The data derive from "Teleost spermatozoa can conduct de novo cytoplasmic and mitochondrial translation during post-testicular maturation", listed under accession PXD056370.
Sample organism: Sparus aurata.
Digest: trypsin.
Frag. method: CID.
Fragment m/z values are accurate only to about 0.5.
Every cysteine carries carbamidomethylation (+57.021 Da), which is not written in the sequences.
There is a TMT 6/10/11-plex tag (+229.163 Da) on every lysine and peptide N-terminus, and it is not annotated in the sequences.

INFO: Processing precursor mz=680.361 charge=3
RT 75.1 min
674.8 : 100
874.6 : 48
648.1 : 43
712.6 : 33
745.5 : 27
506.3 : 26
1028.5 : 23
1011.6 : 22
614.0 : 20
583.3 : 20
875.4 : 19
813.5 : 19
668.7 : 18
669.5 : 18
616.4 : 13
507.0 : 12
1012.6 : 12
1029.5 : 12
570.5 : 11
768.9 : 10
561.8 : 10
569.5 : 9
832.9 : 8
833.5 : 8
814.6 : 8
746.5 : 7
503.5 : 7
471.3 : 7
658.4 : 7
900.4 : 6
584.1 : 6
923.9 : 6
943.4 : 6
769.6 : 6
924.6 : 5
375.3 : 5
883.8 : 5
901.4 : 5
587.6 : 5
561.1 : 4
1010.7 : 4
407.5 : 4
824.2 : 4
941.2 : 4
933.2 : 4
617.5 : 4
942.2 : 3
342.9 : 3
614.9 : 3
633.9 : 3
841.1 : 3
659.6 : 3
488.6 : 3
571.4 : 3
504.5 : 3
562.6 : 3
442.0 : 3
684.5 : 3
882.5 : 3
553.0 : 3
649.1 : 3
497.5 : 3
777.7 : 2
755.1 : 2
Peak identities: 375.3 -> y(3)+ +TVR, 503.5 -> y(4)+ +Q, 616.4 -> y(5)+ +L, 745.5 -> y(6)+ +E, 874.6 -> y(7)+ +E, 1011.6 -> y(8)+ +H, 614.0 -> y(10)++ +SQ, 471.3 -> b(2)+ +LQ, 684.5 -> b(4)+ +VN, 813.5 -> b(5)+ +E, 1028.5 -> b(7)+ +SQ, 583.3 -> b(8)++ +H, 648.1 -> b(9)++ +E, 712.6 -> b(10)++ +E, 768.9 -> b(11)++ +L, 832.9 -> b(12)++ +Q, 570.5 -> b(3)+ or y(9)++, 504.5 -> y(4)+ M+1, 617.5 -> y(5)+ M+1, 746.5 -> y(6)+ M+1, 814.6 -> b(5)+ M+1, 875.4 -> y(7)+ M+1, 1012.6 -> y(8)+ M+1, 1029.5 -> b(7)+ M+1
Best candidate: LQVNESQHEELQTVR
Probability correct: 0.99
Modifications: only the fixed ones; Chemical formula: C83[13C]4H144N25[15N]O30; Calculated monoisotopic mass: 2038.0646 Da; Cleavages seen: 9 of 14; Order taken from the database: L1-Q2, V3-N4, S6-Q7, T13-R15